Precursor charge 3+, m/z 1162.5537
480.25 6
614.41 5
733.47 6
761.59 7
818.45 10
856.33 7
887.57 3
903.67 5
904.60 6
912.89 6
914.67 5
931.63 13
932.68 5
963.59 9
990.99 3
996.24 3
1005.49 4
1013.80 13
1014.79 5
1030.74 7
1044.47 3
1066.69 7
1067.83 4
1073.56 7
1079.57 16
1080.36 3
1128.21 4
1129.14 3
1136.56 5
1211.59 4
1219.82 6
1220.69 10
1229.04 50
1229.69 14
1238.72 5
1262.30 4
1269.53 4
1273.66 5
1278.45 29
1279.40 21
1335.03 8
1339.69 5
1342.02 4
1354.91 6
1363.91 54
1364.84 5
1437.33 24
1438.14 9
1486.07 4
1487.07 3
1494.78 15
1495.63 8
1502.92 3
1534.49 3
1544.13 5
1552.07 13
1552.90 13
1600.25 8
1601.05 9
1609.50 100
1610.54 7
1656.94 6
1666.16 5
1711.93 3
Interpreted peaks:
1229.04 y22 2+
1278.45 y23 2+
1552.07 y28 2+
1013.80 y18 2+
931.63 b8
1220.69 y11-H2O
818.45 b7
1335.03 y24 2+
761.59 b6
1030.74 b9
1066.69 y9
856.33 y15 2+
1339.69 y12
932.68 b8 isotope
614.41 b5
1238.72 y11
914.67 b8-NH3
1067.83 y9 isotope
1502.92 y13
Peptide candidates:
  [Carbamidomethyl]-VLNDDFGLVEGLMTTIHAYTGDQNTQDAPHR, uncertain, 40%
  something unlisted, uncertain, 60%
Measured neutral mass: 3484.639 Da

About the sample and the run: In terms of species, the sample is from Staphylococcus aureus subsp. aureus str. Newman. Proteins were subjected to digestion with trypsin. Precursor fragmentation: CID. Fragment tolerance: 0.5 m/z.